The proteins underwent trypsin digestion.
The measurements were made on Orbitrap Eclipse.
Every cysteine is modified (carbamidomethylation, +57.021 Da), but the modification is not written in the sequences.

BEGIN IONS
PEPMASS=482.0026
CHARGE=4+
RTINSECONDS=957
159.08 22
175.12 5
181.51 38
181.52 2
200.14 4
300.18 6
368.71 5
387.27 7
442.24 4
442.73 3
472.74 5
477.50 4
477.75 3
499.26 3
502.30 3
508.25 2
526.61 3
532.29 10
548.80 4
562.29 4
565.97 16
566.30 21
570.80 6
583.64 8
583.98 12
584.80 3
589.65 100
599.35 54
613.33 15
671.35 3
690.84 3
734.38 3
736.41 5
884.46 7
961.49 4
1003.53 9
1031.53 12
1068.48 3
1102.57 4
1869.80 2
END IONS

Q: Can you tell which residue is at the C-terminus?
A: R (arginine).

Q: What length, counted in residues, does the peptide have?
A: Number of residues: 17.

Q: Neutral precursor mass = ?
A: M = (m/z − 1.00728) × 4 = 1923.981 Da.

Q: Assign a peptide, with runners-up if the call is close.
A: SAATNRVEVNFHPDLVR
Confidence: firm

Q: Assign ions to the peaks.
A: y15^3 at 589.65, y5 at 599.35, b2 at 159.08, y14^3 13C at 566.30, y14^3 at 565.97, y13^3 at 532.29, y3 at 387.27, y5^2 at 300.18, y6^2 at 368.71, y6 at 736.41, y1 at 175.12, y9^2 at 548.80, precursor-H2O^4 at 477.50, y7^2 at 442.24, precursor-NH3^4 at 477.75, y8^2 at 499.26, y4 at 502.30

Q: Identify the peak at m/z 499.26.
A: That's y8^2 at m/z 499.26, in other words the last 8 residues (NFHPDLVR), charge 2+.

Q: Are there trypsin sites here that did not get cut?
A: Cleavage did not occur after R6; the total is 1.

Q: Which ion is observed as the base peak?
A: You are looking at y15^3 at m/z 589.65, which corresponds to the last 15 residues (ATNRVEVNFHPDLVR), charge 3+.

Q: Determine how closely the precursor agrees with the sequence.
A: Theoretical m/z 482.0052; mass error -5.3 ppm.